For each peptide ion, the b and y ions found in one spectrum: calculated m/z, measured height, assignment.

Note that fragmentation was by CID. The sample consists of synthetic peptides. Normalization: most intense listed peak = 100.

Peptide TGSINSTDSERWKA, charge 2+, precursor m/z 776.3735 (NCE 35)
246.108:1 b3
359.193:1 b4
404.229:2 y3
473.235:3 b5
496.743:2 y8 2+
540.259:2 y9 2+
560.267:16 b6
574.763:1 b11 2+
597.281:10 y10 2+
653.823:16 y11 2+
661.315:100 b7
667.802:2 b12 2+
689.373:5 y5
697.339:17 y12 2+
725.850:4 y13 2+
731.850:32 b13 2+
863.374:2 b9
891.432:11 y7
992.417:13 b10
1079.512:19 y9
1148.518:12 b11
1193.555:19 y10
1306.639:2 y11
1334.597:11 b12

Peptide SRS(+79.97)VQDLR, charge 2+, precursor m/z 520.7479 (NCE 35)
175.119:5 y1
244.140:2 b2
288.203:100 y2
403.230:2 y3
411.139:3 b3
477.232:2 y7 2+
531.289:2 y4
630.357:4 y5
638.266:3 b5
753.293:58 b6
797.355:2 y6
866.377:2 b7

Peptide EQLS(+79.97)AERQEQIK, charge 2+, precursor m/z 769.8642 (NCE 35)
258.108:7 b2
260.197:19 y2
371.193:30 b3
388.255:42 y3
401.233:15 y6 2+
447.689:12 b7 2+
465.754:21 y7 2+
501.272:76 y8 2+
511.719:22 b8 2+
517.298:33 y4
538.191:16 b4
576.240:12 b9 2+
584.772:62 y9 2+
609.228:13 b5
640.269:60 b10 2+
641.314:100 y10 2+
645.357:30 y5
696.811:94 b11 2+
705.343:83 y11 2+
738.271:55 b6
801.458:75 y6
894.372:3 b7
930.500:30 y7
1001.537:59 y8
1022.430:8 b8
1151.473:11 b9
1168.536:10 y9
1279.531:8 b10
1281.620:1 y10
1392.615:16 b11
1409.678:1 y11

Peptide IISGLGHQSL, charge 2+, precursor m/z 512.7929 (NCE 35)
219.134:2 y2
227.175:24 b2
314.207:5 b3
347.193:1 y3
371.229:5 b4
399.709:7 y8 2+
403.730:1 b8 2+
447.246:12 b9 2+
456.251:9 y9 2+
484.251:27 y4
541.273:17 y5
654.357:3 y6
678.393:2 b7
711.378:10 y7
798.410:100 y8
806.452:3 b8
893.484:5 b9
911.495:3 y9

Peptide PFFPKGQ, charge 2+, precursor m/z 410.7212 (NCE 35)
147.076:2 y1
204.098:2 y2
245.128:49 b2
288.661:1 y5 2+
332.193:4 y3
362.195:2 y6 2+
392.197:30 b3
429.246:41 y4
576.314:100 y5
617.345:3 b5
674.366:2 b6
723.382:21 y6

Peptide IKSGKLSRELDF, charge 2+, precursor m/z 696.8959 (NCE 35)
242.186:3 b2
281.113:1 y2
329.218:2 b3
386.240:2 b4
440.232:1 y7 2+
500.301:5 b9 2+
504.280:3 y8 2+
514.335:7 b5
523.240:2 y4
576.306:19 y10 2+
614.356:100 b11 2+
627.419:4 b6
640.354:15 y11 2+
679.341:26 y5
714.451:1 b7
766.373:6 y6
870.552:1 b8
879.457:6 y7
999.595:3 b9
1007.552:1 y8
1064.573:2 y9
1151.605:6 y10